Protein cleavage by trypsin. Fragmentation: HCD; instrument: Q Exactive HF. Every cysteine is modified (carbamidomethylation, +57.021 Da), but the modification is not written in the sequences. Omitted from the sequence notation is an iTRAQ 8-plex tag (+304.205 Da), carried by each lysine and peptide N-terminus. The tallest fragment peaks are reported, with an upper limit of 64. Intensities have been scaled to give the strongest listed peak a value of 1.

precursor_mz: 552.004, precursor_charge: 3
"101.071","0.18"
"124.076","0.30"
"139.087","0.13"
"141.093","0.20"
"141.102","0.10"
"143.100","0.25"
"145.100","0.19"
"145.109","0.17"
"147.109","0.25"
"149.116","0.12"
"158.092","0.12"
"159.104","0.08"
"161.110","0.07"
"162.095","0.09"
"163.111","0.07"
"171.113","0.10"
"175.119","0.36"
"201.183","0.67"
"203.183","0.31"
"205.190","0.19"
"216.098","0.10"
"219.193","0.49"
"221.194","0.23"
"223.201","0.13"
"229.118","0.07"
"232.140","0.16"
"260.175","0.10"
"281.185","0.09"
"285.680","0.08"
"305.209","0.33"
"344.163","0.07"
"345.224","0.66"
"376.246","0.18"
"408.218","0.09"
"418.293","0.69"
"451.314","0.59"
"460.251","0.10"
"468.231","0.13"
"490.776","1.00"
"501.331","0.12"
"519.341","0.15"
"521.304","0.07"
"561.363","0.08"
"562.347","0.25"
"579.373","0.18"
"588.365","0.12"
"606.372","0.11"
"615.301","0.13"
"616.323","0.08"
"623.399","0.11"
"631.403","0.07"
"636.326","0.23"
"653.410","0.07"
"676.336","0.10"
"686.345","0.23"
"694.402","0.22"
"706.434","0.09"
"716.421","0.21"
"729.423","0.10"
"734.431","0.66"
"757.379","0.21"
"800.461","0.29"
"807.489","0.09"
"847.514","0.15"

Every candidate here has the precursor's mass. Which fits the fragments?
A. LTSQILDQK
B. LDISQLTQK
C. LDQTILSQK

(A)
The matched b and y ions number 9 for A, 3 for B and 3 for C.

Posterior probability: 99%
Identified fragments: 451.31 [y1+], 579.37 [y2+], 694.40 [y3+], 807.49 [y4+], 418.29 [b1+], 519.34 [b2+], 606.37 [b3+], 734.43 [b4+], 847.51 [b5+], 561.36 [y2-H2O+], 562.35 [y2-NH3+], 501.33 [b2-H2O+], 588.37 [b3-H2O+], 716.42 [b4-H2O+], 706.43 [a4+], 101.07 [Imm-Q], 305.21 [intact tag]